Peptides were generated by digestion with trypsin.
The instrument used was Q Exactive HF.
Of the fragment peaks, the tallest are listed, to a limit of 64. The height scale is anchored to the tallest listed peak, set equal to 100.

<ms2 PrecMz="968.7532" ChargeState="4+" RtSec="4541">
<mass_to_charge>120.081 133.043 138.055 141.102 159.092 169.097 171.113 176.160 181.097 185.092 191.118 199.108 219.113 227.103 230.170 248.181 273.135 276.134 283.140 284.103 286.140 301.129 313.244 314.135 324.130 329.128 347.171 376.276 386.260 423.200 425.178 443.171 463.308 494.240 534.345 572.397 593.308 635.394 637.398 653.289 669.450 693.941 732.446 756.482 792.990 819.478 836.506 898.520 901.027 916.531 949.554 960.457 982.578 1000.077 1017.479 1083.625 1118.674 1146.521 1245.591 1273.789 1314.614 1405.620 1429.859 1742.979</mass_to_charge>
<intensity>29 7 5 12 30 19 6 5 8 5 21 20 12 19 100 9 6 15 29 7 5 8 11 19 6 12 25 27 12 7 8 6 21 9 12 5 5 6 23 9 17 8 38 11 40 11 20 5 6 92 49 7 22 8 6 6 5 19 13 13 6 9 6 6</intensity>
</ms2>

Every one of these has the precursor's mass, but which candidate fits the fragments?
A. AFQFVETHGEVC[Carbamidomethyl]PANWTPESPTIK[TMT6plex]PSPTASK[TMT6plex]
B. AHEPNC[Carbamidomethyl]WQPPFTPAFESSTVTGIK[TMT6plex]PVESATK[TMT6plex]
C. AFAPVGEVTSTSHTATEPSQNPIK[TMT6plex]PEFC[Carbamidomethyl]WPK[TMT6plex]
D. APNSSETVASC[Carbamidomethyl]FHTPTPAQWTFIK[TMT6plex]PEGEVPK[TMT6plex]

(A)

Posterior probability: 99%
Annotation: y1 at 376.276; y2 at 463.308; y3 at 534.345; y4 at 635.394; y5 at 732.446; y6 at 819.478; y7 at 916.531; y8 at 1273.789; y8 2+ at 637.398; y9 2+ at 693.941; y11 2+ at 792.990; y12 2+ at 836.506; y13 2+ at 901.027; y14 2+ at 949.554; y15 2+ at 1000.077; b2 at 219.113; b3 at 347.171; b4 at 494.240; b5 at 593.308; b8 at 960.457; b9 at 1017.479; b10 at 1146.521; b11 at 1245.591; b12 at 1405.620; y7-H2O at 898.520; a2 at 191.118; int(PA-CO) at 141.102; int(PA) at 169.097; int(TP-CO) at 171.113; int(TP-H2O) at 181.097; int(SP) at 185.092; int(TP) at 199.108; int(PE) at 227.103; int(NW-CO) at 273.135; int(FQ) at 276.134; int(PAN) at 283.140; int(GEV) at 286.140; int(NW) at 301.129; int(PES) at 314.135; int(HGE) at 324.130; int(C[Carbamidomethyl]PA) at 329.128; int(FQF) at 423.200; int(ETHG) at 425.178; int(C[Carbamidomethyl]PAN) at 443.171; int(TIK[TMT6plex]) at 572.397; int(PTIK[TMT6plex]) at 669.450; F immonium at 120.081; C(cam) immonium at 133.043; W immonium at 159.092; cleaved tag at 230.170